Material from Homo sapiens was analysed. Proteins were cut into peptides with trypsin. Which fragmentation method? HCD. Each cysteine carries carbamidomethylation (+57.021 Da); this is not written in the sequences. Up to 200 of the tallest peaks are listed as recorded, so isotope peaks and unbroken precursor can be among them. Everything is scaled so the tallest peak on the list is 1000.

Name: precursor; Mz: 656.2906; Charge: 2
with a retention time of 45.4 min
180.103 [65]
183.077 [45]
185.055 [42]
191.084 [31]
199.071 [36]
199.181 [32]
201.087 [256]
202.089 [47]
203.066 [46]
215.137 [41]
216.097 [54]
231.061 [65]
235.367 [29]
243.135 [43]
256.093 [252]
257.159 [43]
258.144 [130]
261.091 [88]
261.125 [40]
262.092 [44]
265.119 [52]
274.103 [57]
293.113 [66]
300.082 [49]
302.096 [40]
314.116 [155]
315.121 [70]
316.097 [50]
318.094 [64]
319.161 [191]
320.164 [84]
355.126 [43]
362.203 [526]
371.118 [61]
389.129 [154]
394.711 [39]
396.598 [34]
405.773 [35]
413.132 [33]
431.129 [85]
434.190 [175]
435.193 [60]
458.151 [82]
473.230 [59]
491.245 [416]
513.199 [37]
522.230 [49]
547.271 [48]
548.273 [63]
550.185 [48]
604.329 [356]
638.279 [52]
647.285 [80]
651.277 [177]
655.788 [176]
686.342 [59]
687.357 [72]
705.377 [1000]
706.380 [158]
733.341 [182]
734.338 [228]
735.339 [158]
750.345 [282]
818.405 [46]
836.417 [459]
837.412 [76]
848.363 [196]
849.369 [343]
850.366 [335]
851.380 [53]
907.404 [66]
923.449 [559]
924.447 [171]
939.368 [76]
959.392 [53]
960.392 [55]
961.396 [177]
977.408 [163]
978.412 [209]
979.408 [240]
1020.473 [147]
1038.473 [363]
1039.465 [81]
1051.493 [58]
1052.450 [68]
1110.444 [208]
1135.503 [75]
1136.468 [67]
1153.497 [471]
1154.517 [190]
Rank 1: GTDDSMTLQ(+0.98)SQK (confidence 99%)
Modified residues: deamidation on Q9
Molecular formula: C51H86N14O24S
Theoretical neutral mass: 1310.5660 Da
Error: +0.5 ppm
Share of listed intensity explained: 49%
Cleavages seen: 8 of 11
Taxon: Homo sapiens
Fragment assignments:
  362.203 y3 +SQK
  491.245 y4 +Q(+0.98)
  604.329 y5 +L
  705.377 y6 +T
  836.417 y7 +M
  923.449 y8 +S
  1038.473 y9 +D
  1153.497 y10 +D
  274.103 b3 +GTD
  389.129 b4 +D
  257.159 y2-18
  258.144 y2-17
  473.230 y4-18
  818.405 y7-18
  1020.473 y9-18
  1136.468 y10-17
  256.093 b3-18
  371.118 b4-18
  458.151 b5-18
  647.285 prec-18^2
  185.055 internal DS-18
  203.066 internal DS
  215.137 internal TL
  216.097 internal SQ
  231.061 internal DD
  243.135 internal LQ(+0.98)
  300.082 internal DDS-18
  318.094 internal DDS
  706.380 y6+i
  924.447 y8+i